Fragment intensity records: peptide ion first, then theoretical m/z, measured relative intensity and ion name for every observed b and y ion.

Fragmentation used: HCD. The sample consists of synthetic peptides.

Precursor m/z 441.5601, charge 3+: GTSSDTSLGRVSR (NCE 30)
159.076 11 b2
175.119 5 y1
287.675 2 y5++
344.217 3 y6++
361.219 2 y3
387.733 9 y7++
438.257 51 y8++
495.770 24 y9++
539.286 40 y10++
582.802 100 y11++

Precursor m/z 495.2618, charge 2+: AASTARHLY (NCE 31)
143.081 64 b2
182.081 22 y1
230.114 12 b3
295.165 29 y2
330.185 3 y5++
331.161 1 b4
348.183 60 b7++
380.709 13 y6++
402.198 1 b5
404.725 55 b8++
424.225 78 y7++
432.224 8 y3
459.743 57 y8++
558.299 20 b6
588.325 12 y4
659.362 35 y5
695.358 88 b7
760.410 35 y6
808.442 7 b8
847.442 100 y7
918.479 11 y8

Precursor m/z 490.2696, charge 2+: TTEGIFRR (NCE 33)
175.119 90 y1
203.103 53 b2
324.701 100 y5++
331.220 5 y2
389.167 11 b4
389.222 27 y6++
439.746 51 y7++
478.288 16 y3
648.394 25 y5
777.437 37 y6
805.420 23 b7

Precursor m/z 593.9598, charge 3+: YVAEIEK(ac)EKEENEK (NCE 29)
147.113 5 y1
263.139 12 b2
519.241 2 y4
538.267 3 y8++
602.788 7 y9++
659.330 14 y10++
723.852 12 y11++
759.370 100 y12++
776.378 4 y6
808.904 10 y13++
905.421 4 y7
1075.527 2 y8
1204.569 3 y9

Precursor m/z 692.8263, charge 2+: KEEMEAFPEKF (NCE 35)
166.086 9 y1
258.145 26 b2
294.181 100 y2
387.187 15 b3
423.224 12 y3
518.228 9 b4
520.277 85 y4
647.271 12 b5
667.345 12 y5
718.308 29 b6
738.382 6 y6
865.376 47 b7
867.425 3 y7
962.429 3 b8
998.465 3 y8
1091.471 12 b9
1127.508 6 y9
1256.550 3 y10

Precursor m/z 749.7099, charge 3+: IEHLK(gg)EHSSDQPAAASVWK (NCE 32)
147.113 31 y1
243.134 11 b2
333.192 50 y2
380.193 64 b3
415.232 17 y8++
432.261 8 y3
479.261 9 y9++
493.277 15 b4
501.262 10 b7++
519.293 17 y4
544.778 10 b8++
590.330 18 y5
645.807 18 b10++
661.367 17 y6
692.336 10 y13++
709.837 49 b11++
793.882 19 b13++
829.457 100 y8
864.457 11 b6
864.919 9 b15++
877.926 12 y15++
908.435 9 b16++
934.469 21 y16++
957.515 14 y9
1001.516 8 b7
1002.998 15 y17++
1072.542 9 y10
1159.574 14 y11
1290.607 14 b10
1418.666 14 b11

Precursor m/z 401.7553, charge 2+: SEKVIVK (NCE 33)
147.113 100 y1
217.082 25 b2
246.181 52 y2
293.718 7 y5++
345.177 20 b3
358.239 3 y6++
359.265 34 y3
444.245 83 b4
458.334 39 y4
557.329 45 b5
586.429 52 y5
656.398 7 b6
715.471 7 y6

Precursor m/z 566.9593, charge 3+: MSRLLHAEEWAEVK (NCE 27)
147.113 33 y1
246.181 50 y2
369.708 67 b6++
405.226 33 b7++
469.747 25 b8++
534.269 42 b9++
549.764 17 y9++
601.349 25 b5
627.308 25 b10++
632.340 17 y5
662.827 50 b11++
727.348 100 b12++
738.408 17 b6
761.383 17 y6
776.882 8 b13++
890.425 25 y7
961.463 25 y8

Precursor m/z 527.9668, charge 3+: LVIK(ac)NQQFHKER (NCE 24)
213.160 16 b2
326.244 1 b3
496.349 1 b4
543.776 13 y8++
569.315 1 y4
628.828 27 y9++
685.370 100 y10++
734.905 11 y11++

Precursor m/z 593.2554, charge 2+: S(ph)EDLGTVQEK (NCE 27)
147.113 8 y1
276.155 7 y2
297.048 4 b2
404.214 11 y3
412.075 20 b3
503.282 9 y4
604.330 15 y5
661.352 100 y6
774.436 51 y7
889.463 30 y8

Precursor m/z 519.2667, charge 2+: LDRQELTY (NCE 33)
182.081 100 y1
229.118 3 b2
283.129 38 y2
321.664 7 b5++
378.206 5 b6++
385.219 7 b3
428.730 11 b7++
513.278 7 b4
642.321 83 b5
755.405 63 b6
809.415 6 y6
856.452 29 b7
924.442 4 y7